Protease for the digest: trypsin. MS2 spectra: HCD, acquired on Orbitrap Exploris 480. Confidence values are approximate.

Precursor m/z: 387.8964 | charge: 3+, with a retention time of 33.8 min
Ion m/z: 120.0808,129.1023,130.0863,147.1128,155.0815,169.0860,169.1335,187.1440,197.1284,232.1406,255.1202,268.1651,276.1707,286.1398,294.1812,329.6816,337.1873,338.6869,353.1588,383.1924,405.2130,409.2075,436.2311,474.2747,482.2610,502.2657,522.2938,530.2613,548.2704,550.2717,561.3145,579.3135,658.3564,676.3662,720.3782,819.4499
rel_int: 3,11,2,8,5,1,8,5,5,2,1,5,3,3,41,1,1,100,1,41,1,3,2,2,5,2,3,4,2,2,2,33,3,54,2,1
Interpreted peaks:
* 232.1406 = y2 +GR
* 436.2311 = y4 +GF
* 550.2717 = y5 +N
* 720.3782 = y7 +GI
* 819.4499 = y8 +V
* 474.2747 = y9 2+ +K
* 197.1284 = b2-H2O
* 187.1440 = a2
* 120.0808 = imm. F
Candidate peptides:
#1 TIKVGINGFGR [probable]
Mods: none; Elemental formula: C52H88N16O14; Theoretical neutral mass: 1160.6666 Da; Error: +0.7 ppm; Bond coverage: 6 of 10; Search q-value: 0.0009; Measured neutral mass: 1160.667 Da; Order not shown by the fragments: T1-I2, G5-I6, G8-F9, G10-R11
Likely interfering peptide: VPGLDFK, charge 2, m/z 388.22; its peaks: y1 147.1128, y2 294.1812, y3 409.2075, b5 482.2610, y4 522.2938, y5 579.3135, y6 676.3662